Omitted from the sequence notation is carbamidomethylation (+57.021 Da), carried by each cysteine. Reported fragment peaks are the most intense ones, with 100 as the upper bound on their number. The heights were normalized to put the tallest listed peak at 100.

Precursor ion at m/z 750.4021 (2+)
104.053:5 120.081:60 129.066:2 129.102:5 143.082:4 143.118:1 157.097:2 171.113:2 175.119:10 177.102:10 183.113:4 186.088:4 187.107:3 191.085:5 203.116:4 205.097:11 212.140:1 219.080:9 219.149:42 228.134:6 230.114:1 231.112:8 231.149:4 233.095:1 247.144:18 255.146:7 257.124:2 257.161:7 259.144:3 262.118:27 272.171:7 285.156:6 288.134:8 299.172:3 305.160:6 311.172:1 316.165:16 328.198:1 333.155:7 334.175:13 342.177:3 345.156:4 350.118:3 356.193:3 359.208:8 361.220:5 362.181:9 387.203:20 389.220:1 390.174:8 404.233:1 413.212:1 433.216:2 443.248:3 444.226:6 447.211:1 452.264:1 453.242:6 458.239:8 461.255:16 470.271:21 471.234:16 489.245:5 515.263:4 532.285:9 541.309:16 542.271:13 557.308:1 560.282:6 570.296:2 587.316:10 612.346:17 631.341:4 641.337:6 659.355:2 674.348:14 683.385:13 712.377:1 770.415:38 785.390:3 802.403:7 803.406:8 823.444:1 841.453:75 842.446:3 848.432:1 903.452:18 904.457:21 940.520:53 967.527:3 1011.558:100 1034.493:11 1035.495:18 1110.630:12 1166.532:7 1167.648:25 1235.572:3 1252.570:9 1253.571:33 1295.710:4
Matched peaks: 120.081 -> imm F, 129.066 -> internal-GA, 129.102 -> internal-GV-CO, 143.082 -> internal-AA, 143.118 -> internal-VA-CO, 157.097 -> internal-GV, 171.113 -> internal-VA, 175.119 -> y1, 177.102 -> a2, 186.088 -> internal-GAG, 205.097 -> b2, 228.134 -> internal-AGV, 230.114 -> internal-ASA, 255.146 -> y2-NH3, 262.118 -> b3, 272.171 -> y2, 285.156 -> internal-GAGV, 299.172 -> internal-AGVA, 305.160 -> a4, 311.172 -> internal-AAAP, 333.155 -> b4, 356.193 -> y3-NH3, 362.181 -> a5, 390.174 -> b5, 452.264 -> y4-H2O, 453.242 -> y4-NH3, 470.271 -> y4, 471.234 -> b6-H2O, 489.245 -> b6, 532.285 -> a7, 541.309 -> y5, 542.271 -> b7-H2O, 560.282 -> b7, 612.346 -> y6, 641.337 -> b8-H2O, 659.355 -> b8, 683.385 -> y7, 712.377 -> b9-H2O, 770.415 -> y8, 823.444 -> y9-H2O, 841.453 -> y9, 940.520 -> y10, 1011.558 -> y11, 1110.630 -> y12, 1167.648 -> y13, 1295.710 -> y15
Possible sequences:
  GFGAGVAVASAAAPTPR: 99%
Elemental formula: C66H106N20O20; Bonds covered: 14 of 16; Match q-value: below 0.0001; Stretches of unproven order: G1-F2, P14-T15
Probably mixed in: FVSMMTQSPESVR, charge 2, m/z 749.86; its peaks: 247.144 -> b2, 334.175 -> b3, 361.220 -> y3, 587.316 -> y5, 674.348 -> y6, 802.403 -> y7, 903.452 -> y8, 1034.493 -> y9, 1252.570 -> y11

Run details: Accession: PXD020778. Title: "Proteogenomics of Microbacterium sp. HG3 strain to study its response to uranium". Source organism: Microbacterium sp. Conditions of this sample: strain: HG3. Proteolysis: trypsin. Mass spectrometer: Q Exactive HF.